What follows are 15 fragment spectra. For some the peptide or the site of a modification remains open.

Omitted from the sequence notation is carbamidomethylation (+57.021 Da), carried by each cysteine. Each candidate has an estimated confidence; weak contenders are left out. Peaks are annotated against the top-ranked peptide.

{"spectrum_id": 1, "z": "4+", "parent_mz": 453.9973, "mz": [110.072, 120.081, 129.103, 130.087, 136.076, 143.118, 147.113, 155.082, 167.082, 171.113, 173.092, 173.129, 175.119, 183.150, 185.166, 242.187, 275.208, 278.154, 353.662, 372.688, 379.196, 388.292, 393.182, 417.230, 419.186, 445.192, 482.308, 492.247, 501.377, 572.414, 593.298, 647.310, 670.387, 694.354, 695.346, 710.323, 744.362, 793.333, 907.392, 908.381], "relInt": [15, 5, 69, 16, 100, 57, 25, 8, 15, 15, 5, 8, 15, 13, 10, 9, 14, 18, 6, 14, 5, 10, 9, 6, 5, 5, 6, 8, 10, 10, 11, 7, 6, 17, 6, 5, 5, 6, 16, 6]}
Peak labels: y(1) = 147.113, y(2) = 275.208, y(3) = 388.292, y(4) = 501.377, y(5) = 572.414, b(2) = 171.113, y(1)-H2O = 129.103, y(1)-NH3 = 130.087, b(7)-NH3 = 744.362, b(7)-NH3++ = 372.688, a(2) = 143.118, int LK = 242.187, imm. H = 110.072, imm. Y = 136.076
Interpretation: AVPLNHEDSNYALLKK picked at isotope +1
Est. probability: 0.85

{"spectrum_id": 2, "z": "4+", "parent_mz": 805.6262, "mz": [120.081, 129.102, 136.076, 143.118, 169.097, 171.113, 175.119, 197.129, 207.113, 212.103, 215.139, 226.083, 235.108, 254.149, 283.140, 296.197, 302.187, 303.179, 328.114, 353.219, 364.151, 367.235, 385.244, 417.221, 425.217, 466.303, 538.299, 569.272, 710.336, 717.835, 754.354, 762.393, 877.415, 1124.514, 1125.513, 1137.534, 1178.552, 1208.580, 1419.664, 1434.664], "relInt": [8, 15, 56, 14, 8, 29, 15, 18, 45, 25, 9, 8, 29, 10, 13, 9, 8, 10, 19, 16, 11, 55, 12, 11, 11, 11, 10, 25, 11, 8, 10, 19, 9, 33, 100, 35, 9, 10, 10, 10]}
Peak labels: y(1) = 175.119, y(3) = 425.217, y(4) = 538.299, y(6) = 762.393, y(7) = 877.415, y(9) = 1137.534, y(9)++ = 569.272, y(10) = 1208.580, y(12) = 1419.664, y(12)++ = 710.336, b(2) = 235.108, b(3) = 364.151, b(10)-H2O = 1125.513, a(2) = 207.113, int AP = 169.097, int NP = 212.103, int PNA = 283.140, int PDD = 328.114, int PWENLN = 754.354, imm. Y = 136.076
Interpretation: YAENPDDLKPWENLNPNAPYDSHIYSR picked at isotope +1
Est. probability: 0.70
Other candidates: YAENPDDLKPWENLN[Deamidated]PNAPYDSHIYSR, 0.05; YAENPDDLKPWEN[Deamidated]LNPNAPYDSHIYSR, 0.05; YAEN[Deamidated]PDDLKPWENLNPNAPYDSHIYSR, 0.05

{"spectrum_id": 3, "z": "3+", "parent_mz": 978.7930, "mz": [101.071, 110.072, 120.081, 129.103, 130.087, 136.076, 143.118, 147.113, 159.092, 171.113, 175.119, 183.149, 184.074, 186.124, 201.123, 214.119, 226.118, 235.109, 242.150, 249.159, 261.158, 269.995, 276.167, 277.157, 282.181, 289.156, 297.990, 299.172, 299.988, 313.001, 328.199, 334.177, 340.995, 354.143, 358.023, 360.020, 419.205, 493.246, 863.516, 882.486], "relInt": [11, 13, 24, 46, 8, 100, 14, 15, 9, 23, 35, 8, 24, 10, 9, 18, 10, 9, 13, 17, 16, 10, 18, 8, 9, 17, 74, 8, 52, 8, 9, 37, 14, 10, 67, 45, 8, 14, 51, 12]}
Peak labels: y(1) = 147.113, y(2) = 261.158, y(4) = 493.246, b(2) = 171.113, b(3) = 334.177, y(1)-H2O = 129.103, y(1)-NH3 = 130.087, a(2) = 143.118, imm. Q = 101.071, imm. F = 120.081, imm. Y = 136.076, imm. W = 159.092
Interpretation: VAYLQAGGGIVFDSEKTEEWMETMNK picked at isotope +1
Est. probability: 0.55

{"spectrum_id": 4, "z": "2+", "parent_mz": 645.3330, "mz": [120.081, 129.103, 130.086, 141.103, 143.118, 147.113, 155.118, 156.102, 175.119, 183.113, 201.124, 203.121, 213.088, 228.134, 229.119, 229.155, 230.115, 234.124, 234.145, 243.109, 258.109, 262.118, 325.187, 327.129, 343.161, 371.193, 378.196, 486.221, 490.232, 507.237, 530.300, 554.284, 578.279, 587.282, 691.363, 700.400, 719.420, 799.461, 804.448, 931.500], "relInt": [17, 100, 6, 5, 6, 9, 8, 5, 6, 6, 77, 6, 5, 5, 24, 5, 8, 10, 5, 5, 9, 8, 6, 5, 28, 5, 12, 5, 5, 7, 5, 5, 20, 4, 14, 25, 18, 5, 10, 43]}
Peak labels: y(1) = 147.113, y(2) = 234.145, y(4) = 378.196, y(5) = 507.237, y(6) = 578.279, y(7) = 691.363, y(8) = 804.448, b(2) = 229.119, b(3) = 343.161, b(4) = 486.221, y(1)-H2O = 129.103, y(1)-NH3 = 130.086, a(2) = 201.124, int AEG = 258.109, int LNE[Methyl] = 371.193
Interpretation: DLNE[Methyl]LIAEGSSK
Est. probability: 0.90

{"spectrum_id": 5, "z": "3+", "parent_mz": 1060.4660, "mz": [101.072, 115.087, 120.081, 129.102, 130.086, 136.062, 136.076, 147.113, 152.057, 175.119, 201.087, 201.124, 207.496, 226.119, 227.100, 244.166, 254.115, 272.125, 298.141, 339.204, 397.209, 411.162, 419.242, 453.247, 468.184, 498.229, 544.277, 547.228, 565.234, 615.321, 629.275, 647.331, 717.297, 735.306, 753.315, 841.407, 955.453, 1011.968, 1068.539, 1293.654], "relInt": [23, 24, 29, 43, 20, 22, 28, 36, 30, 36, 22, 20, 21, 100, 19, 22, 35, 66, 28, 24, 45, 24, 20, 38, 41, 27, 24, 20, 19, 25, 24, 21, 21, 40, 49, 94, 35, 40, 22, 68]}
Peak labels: y(1) = 147.113, y(3) = 397.209, y(4) = 544.277, y(5) = 615.321, y(7) = 841.407, y(8) = 955.453, y(9) = 1068.539, y(11) = 1293.654, y(11)++ = 647.331, y(1)-H2O = 129.102, y(1)-NH3 = 130.086, int PEA = 298.141, int PQL = 339.204, int PQLN = 453.247, int PGGTAN = 498.229, imm. Q = 101.072, imm. F = 120.081, imm. Y = 136.076
Interpretation: STSGGGGPSTPGGTANMSGAAT[Phospho]PQLNPEAFSYK picked at isotope +2
Est. probability: 0.25
Other candidates: STSGGGGPST[Phospho]PGGTANMSGAATPQLNPEAFSYK picked at isotope +2, 0.20; STSGGGGPS[Phospho]TPGGTANMSGAATPQLNPEAFSYK picked at isotope +2, 0.10; STSGGGGPSTPGGTANMS[Phospho]GAATPQLNPEAFSYK picked at isotope +2, 0.10

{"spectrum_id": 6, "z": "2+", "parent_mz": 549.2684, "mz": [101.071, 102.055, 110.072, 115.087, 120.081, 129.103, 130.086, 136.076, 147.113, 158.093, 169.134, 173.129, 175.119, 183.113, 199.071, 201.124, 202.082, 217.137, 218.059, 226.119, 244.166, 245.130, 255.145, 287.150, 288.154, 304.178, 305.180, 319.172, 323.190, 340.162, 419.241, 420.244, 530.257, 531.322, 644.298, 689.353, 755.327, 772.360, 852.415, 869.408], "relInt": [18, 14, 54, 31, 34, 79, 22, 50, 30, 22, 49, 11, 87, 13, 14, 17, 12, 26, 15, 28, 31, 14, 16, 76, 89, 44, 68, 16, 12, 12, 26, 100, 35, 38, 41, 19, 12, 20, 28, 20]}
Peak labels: y(1) = 175.119, y(4) = 530.257, y(5) = 644.298, y(6) = 772.360, y(7) = 869.408, y(1)-NH3 = 158.093, y(6)-NH3 = 755.327, a(2) = 201.124, imm. Q = 101.071
Interpretation: LDPQNPE[Methyl]DR
Est. probability: 0.60
Other candidates: LDPQNPED[Methyl]R, 0.25

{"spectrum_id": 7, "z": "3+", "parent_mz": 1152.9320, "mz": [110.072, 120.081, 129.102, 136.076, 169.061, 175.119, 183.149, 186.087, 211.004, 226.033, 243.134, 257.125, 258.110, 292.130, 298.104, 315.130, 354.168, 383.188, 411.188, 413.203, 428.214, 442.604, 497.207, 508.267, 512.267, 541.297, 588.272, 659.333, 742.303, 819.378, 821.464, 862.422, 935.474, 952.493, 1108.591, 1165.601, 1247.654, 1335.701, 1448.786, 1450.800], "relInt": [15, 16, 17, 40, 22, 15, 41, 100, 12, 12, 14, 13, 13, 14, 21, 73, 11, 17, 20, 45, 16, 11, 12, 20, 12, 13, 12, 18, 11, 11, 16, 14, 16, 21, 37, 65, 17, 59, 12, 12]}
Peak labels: y(1) = 175.119, y(3) = 508.267, y(6) = 821.464, y(7) = 952.493, y(9) = 1108.591, y(10) = 1165.601, y(12) = 1335.701, y(13) = 1448.786, b(2) = 186.087, b(3) = 315.130, b(4) = 428.214, b(5) = 541.297, y(7)-NH3 = 935.474, b(2)-NH3 = 169.061, b(3)-NH3 = 298.104, b(4)-NH3 = 411.188, int EL = 243.134, int QE = 258.110, int YAG = 292.130, int PISD = 413.203, int PISDV = 512.267, imm. F = 120.081, imm. Y = 136.076
Interpretation: GQELLYAGMPISDVFKEEIGIGGVMSLLWFR picked at isotope +1
Est. probability: 0.90

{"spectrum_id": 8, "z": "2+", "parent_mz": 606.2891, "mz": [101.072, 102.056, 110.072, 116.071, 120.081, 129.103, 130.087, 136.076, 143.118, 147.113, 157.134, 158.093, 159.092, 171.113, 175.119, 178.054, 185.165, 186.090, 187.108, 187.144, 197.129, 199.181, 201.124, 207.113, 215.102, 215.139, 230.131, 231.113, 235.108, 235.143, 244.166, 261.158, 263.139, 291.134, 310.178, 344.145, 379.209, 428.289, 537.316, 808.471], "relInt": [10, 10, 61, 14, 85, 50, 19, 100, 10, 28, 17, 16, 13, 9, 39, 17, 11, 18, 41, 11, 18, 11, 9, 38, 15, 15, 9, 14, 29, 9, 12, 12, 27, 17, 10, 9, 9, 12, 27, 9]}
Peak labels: none made
Interpretation: no confident match

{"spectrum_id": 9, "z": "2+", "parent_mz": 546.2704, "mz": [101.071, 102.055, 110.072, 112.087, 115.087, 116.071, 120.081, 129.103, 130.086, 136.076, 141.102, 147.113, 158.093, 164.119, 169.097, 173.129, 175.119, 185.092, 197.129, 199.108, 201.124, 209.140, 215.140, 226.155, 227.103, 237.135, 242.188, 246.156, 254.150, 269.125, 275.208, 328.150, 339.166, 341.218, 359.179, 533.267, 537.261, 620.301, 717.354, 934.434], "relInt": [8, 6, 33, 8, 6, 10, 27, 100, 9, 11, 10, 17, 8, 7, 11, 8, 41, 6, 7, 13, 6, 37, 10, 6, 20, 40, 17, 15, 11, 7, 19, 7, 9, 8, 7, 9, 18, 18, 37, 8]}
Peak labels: y(1) = 175.119, y(8) = 934.434, y(1)-NH3 = 158.093, precursor-NH3++ = 537.261, imm. E = 102.055, imm. R-NH3 = 112.087, imm. F = 120.081
Interpretation: RGPNTNFER picked at isotope +1
Est. probability: 0.55
Other candidates: KETEDELAR picked at isotope +1, 0.05

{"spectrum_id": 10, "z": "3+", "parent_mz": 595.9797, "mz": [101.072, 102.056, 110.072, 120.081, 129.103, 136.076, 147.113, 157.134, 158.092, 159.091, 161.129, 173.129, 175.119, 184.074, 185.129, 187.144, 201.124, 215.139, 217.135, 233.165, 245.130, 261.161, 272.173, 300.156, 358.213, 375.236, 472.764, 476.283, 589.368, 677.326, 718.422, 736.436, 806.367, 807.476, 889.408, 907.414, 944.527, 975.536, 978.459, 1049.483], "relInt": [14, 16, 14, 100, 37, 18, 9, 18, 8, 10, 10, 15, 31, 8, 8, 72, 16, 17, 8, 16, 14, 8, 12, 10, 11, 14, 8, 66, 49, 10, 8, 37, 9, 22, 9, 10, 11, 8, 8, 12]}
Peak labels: y(1) = 175.119, y(3) = 375.236, y(4) = 476.283, y(5) = 589.368, y(6) = 736.436, y(7) = 807.476, b(6) = 677.326, b(7) = 806.367, b(8) = 907.414, b(9) = 978.459, b(10) = 1049.483, y(1)-NH3 = 158.092, y(3)-NH3 = 358.213, y(6)-H2O = 718.422, b(8)-H2O = 889.408, int SL-CO = 173.129, int LT-CO = 187.144, int SL = 201.124, int LT = 215.139, int FL-CO = 233.165, int FL = 261.161, imm. Q = 101.072, imm. E = 102.056, imm. F = 120.081
Interpretation: KGFSQEETAAFLTSLR picked at isotope +1
Est. probability: 0.99

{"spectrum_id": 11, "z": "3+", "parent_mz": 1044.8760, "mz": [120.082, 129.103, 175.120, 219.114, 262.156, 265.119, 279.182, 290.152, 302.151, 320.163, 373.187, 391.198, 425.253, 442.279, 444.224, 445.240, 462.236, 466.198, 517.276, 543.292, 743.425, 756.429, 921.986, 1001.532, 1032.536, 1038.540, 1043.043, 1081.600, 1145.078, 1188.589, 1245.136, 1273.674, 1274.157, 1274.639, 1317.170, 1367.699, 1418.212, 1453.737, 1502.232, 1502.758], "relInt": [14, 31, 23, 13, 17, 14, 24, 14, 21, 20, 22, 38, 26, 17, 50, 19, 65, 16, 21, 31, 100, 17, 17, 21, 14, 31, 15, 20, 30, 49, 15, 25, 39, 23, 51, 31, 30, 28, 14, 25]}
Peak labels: y(1) = 175.120, y(2) = 262.156, y(5) = 517.276, y(11) = 1081.600, y(23)++ = 1043.043, y(25)++ = 1145.078, y(26)++ = 1188.589, y(27)++ = 1245.136, y(28)++ = 1273.674, y(29)++ = 1317.170, y(30)++ = 1367.699, y(31)++ = 1418.212, y(32)++ = 1453.737, y(33)++ = 1502.232, b(8) = 756.429, b(3)-H2O = 279.182, precursor-H2O+++ = 1038.540, int FTA-H2O = 302.151, int FTA = 320.163, int FTAA = 391.198, imm. F = 120.082
Interpretation: KPATTSGLSGFTAAAAGGSSSSRPAPVTVPSASR picked at isotope +1
Est. probability: 0.90

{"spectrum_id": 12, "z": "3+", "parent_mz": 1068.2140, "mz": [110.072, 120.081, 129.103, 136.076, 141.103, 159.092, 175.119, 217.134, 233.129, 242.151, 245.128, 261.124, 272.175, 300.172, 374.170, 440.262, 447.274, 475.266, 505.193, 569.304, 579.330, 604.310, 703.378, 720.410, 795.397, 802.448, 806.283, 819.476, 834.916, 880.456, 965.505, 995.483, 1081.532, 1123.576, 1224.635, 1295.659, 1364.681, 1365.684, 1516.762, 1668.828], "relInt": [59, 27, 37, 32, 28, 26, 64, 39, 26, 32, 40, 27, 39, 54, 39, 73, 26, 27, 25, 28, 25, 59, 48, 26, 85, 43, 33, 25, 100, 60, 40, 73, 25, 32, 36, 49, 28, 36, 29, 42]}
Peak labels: y(1) = 175.119, y(4) = 579.330, y(7) = 880.456, y(8) = 995.483, y(9) = 1123.576, y(10) = 1224.635, y(11) = 1295.659, y(14) = 1668.828, y(14)++ = 834.916, b(2) = 242.151, b(6) = 720.410, b(7) = 819.476, y(3)-NH3++ = 217.134, b(4)-NH3 = 475.266, b(5)-NH3 = 604.310, b(6)-NH3 = 703.378, b(7)-NH3 = 802.448, b(13)-NH3 = 1516.762, int PF = 245.128, int PFE = 374.170, imm. H = 110.072, imm. F = 120.081
Interpretation: QLLHEVVIEEDLDPFEATKDTAEEFKR picked at isotope +1
Est. probability: 0.90

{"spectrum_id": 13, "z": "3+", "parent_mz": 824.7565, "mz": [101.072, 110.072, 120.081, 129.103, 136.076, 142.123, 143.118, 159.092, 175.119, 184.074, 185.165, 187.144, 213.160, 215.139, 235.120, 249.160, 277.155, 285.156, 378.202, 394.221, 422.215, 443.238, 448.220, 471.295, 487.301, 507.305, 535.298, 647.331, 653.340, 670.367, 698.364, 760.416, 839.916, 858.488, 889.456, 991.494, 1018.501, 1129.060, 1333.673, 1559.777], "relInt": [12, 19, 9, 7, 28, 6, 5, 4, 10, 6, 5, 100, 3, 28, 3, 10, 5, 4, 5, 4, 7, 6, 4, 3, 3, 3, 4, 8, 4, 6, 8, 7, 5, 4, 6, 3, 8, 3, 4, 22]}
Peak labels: y(1) = 175.119, y(4) = 487.301, y(5) = 647.331, y(6) = 760.416, y(7) = 889.456, y(8) = 1018.501, y(11) = 1333.673, y(13) = 1559.777, y(19)++ = 1129.060, b(2) = 215.139, b(3) = 378.202, y(14)-H2O++ = 839.916, a(2) = 187.144, int HP = 235.120, int IY-CO = 249.160, int IY = 277.155, int LGN = 285.156, int GNIH = 422.215, int YLGN = 448.220, imm. H = 110.072, imm. Y = 136.076
Interpretation: TIYLGNIHPETTIEEICNVVR picked at isotope +1
Est. probability: 0.70
Other candidates: TIYLGN[Deamidated]IHPETTIEEICNVVR, 0.25

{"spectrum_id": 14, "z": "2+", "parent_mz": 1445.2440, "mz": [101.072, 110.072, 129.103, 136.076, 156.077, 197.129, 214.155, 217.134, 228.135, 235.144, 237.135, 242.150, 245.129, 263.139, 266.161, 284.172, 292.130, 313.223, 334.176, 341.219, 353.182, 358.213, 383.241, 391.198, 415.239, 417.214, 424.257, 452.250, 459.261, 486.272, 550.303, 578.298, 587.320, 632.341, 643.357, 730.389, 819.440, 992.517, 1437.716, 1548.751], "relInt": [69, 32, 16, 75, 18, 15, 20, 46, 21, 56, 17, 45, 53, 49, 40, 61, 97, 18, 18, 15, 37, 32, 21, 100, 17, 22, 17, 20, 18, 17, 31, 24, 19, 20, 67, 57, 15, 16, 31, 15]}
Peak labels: y(2) = 284.172, y(3) = 383.241, y(5) = 643.357, y(6) = 730.389, y(8) = 992.517, y(12) = 1437.716, b(2) = 263.139, b(3) = 391.198, b(6) = 632.341, y(1)-H2O = 129.103, y(2)-H2O = 266.161, y(13)-NH3 = 1548.751, b(2)-H2O = 245.129, b(4)-H2O = 486.272, a(2) = 235.144, int QI-CO = 214.155, int VH = 237.135, int QI = 242.150, int YQ = 292.130, int LGY = 334.176, int PFL = 358.213, int PFLGY = 578.298, imm. Q = 101.072, imm. H = 110.072, imm. Y = 136.076
Interpretation: VYQIGAPFLGYLQGPYQYVSPYVHK picked at isotope +2
Est. probability: 0.90

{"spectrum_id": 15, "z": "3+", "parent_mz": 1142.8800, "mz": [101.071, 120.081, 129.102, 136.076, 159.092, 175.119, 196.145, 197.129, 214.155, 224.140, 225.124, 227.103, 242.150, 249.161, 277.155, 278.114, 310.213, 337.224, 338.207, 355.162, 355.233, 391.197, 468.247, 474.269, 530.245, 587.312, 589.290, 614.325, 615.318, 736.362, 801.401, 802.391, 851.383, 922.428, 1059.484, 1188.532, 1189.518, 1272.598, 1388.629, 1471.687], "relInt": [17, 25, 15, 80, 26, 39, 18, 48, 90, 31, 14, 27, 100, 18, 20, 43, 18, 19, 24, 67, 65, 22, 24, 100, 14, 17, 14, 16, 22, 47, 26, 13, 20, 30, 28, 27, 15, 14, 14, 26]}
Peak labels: y(1) = 175.119, y(4) = 474.269, y(5) = 589.290, y(6) = 736.362, y(7) = 851.383, y(8) = 922.428, y(9) = 1059.484, y(9)++ = 530.245, y(10) = 1188.532, y(12) = 1388.629, b(2) = 242.150, b(3) = 355.233, y(13)-CH4SO = 1471.687, b(2)-H2O = 224.140, b(2)-NH3 = 225.124, b(3)-H2O = 337.224, b(3)-NH3 = 338.207, b(5)-H2O = 614.325, b(5)-NH3 = 615.318, b(6)-NH3 = 801.401, a(1) = 101.071, a(2) = 214.155, int PE = 227.103, int IY-CO = 249.161, int IY = 277.155, int YN = 278.114, int PEQ = 355.162, int IYN = 391.197, int PEQL = 468.247, imm. F = 120.081, imm. Y = 136.076, imm. W = 159.092
Interpretation: QLIYNWPEQLFTDAGIM[Oxidation]SIEHADFDGIER picked at isotope +2
Est. probability: 0.85

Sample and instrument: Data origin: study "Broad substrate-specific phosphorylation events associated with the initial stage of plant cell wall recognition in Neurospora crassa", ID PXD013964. Source species: Neurospora crassa. Cleavage enzyme: trypsin. Which instrument? Q Exactive.